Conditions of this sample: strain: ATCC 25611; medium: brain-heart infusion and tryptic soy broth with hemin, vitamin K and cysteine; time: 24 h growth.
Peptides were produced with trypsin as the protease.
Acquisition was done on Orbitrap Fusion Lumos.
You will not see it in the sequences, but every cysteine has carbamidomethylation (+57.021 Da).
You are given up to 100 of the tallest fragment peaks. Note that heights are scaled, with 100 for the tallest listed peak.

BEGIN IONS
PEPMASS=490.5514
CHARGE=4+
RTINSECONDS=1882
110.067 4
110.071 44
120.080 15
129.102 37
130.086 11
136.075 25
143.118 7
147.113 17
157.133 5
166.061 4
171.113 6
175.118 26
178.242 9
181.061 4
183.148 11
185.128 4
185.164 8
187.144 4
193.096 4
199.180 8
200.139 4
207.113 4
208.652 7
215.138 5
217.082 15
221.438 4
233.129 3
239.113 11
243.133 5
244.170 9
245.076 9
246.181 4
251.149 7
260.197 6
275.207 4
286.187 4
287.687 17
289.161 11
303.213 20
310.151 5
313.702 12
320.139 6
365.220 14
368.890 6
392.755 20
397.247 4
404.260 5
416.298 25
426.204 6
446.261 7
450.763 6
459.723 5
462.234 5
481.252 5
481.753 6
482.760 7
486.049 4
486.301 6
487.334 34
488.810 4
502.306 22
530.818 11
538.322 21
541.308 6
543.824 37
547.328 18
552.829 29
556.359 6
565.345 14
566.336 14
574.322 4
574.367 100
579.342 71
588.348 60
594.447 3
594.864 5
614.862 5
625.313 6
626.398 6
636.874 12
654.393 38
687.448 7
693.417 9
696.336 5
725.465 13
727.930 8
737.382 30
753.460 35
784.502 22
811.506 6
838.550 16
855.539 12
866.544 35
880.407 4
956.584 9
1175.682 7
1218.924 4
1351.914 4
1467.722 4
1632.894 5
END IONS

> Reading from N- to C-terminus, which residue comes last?
Arginine [R].

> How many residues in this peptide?
Residues: 18.

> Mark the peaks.
m/z 175.118: y1 +R
m/z 303.213: y2 +K
m/z 416.298: y3 +L
m/z 208.652: y3++
m/z 487.334: y4 +A
m/z 244.170: y4++
m/z 574.367: y5 +S
m/z 287.687: y5++
m/z 687.448: y6 +I
m/z 784.502: y7 +P
m/z 392.755: y7++
m/z 855.539: y8 +A
m/z 956.584: y9 +T
m/z 547.328: y10++ +H
m/z 365.220: y10+++
m/z 541.308: b5
m/z 654.393: b6 +I
m/z 753.460: b7 +V
m/z 866.544: b8 +I
m/z 502.306: b9++ +H
m/z 552.829: b10++ +T
m/z 368.890: b10+++
m/z 1175.682: b11 +A
m/z 588.348: b11++
m/z 636.874: b12++ +P
m/z 693.417: b13++ +I
m/z 286.187: y2-NH3
m/z 200.139: y3-NH3++
m/z 556.359: y5-H2O
m/z 538.322: y10-H2O++
m/z 594.864: y11-H2O++
m/z 543.824: b10-H2O++
m/z 579.342: b11-H2O++
m/z 727.930: b14-H2O++
m/z 185.164: a2
m/z 626.398: a6
m/z 725.465: a7
m/z 838.550: a8
m/z 486.049: p-H2O++++
m/z 143.118: internal GI-CO
m/z 157.133: internal AL-CO
m/z 171.113: internal GI
m/z 185.128: internal AL
m/z 239.113: internal HT
m/z 251.149: internal IH
m/z 310.151: internal HTA
m/z 110.071: imm H
m/z 486.301: p-H2O++++ 13C

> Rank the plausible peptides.
VIRDGIVIHTAPISALKR
Confidence: very strong

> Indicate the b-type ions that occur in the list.
b5, b6, b7, b8, b9, b10, b11, b12 and b13.

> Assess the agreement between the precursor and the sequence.
Theoretical m/z = 490.5520, thus error = -1.2 ppm.